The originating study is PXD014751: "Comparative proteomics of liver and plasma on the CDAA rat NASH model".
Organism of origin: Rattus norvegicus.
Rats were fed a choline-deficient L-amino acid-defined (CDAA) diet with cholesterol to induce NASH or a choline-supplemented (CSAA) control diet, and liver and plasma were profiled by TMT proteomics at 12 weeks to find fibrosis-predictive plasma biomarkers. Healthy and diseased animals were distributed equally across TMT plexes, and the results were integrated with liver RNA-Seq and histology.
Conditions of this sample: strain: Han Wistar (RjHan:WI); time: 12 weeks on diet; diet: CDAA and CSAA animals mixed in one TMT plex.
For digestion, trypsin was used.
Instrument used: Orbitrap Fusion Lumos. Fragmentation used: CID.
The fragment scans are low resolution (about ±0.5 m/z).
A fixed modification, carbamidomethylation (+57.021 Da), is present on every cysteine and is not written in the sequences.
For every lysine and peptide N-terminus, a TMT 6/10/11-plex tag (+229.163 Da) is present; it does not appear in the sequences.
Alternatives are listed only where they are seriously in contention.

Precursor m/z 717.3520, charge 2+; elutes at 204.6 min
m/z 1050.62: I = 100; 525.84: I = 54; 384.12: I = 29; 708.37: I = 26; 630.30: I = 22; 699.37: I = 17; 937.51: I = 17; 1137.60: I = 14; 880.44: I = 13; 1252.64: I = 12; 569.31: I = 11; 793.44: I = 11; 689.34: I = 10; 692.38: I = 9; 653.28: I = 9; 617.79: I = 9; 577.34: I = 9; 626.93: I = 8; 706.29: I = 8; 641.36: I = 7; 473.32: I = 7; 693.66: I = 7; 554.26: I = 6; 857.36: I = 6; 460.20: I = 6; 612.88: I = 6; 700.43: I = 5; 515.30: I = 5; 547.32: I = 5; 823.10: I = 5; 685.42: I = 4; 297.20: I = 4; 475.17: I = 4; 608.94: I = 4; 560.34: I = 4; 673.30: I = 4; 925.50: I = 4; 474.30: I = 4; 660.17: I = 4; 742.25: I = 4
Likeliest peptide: FSIDTSGISDY
Assignment confidence: firm
Other contenders: nothing close
Modifications: only the fixed ones
Monoisotopic mass: 1432.6925 Da
Mass error: -2.1 ppm
Share of listed intensity explained: 55%
Source protein: Murinoglobulin 1 like 1 (Mug5, A0A8I5Y1T7)
Protein positions: 394-404
Taxon: Rattus norvegicus
Order not fixed by the main ion series: F1-I3
Annotation:
m/z 1050.62: I = 100 [b(8)]; 525.84: I = 54 [?]; 384.12: I = 29 [y(3)]; 708.37: I = 26 [prec-H2O++]; 630.30: I = 22 [?]; 699.37: I = 17 [?]; 937.51: I = 17 [b(7)]; 1137.60: I = 14 [b(9)]; 880.44: I = 13 [b(6)]; 1252.64: I = 12 [b(10)]; 569.31: I = 11 [?]; 793.44: I = 11 [b(5)]; 689.34: I = 10 [?]; 692.38: I = 9 [b(4)]; 653.28: I = 9 [?]; 617.79: I = 9 [?]; 577.34: I = 9 [b(3)]; 626.93: I = 8 [?]; 706.29: I = 8 [?]; 641.36: I = 7 [y(6)]; 473.32: I = 7 [?]; 693.66: I = 7 [?]; 554.26: I = 6 [y(5)]; 857.36: I = 6 [y(8)]; 460.20: I = 6 [?]; 612.88: I = 6 [?]; 700.43: I = 5 [?]; 515.30: I = 5 [?]; 547.32: I = 5 [?]; 823.10: I = 5 [?]; 685.42: I = 4 [?]; 297.20: I = 4 [y(2)]; 475.17: I = 4 [?]; 608.94: I = 4 [?]; 560.34: I = 4 [b(3)-NH3]; 673.30: I = 4 [?]; 925.50: I = 4 [?]; 474.30: I = 4 [?]; 660.17: I = 4 [?]; 742.25: I = 4 [y(7)]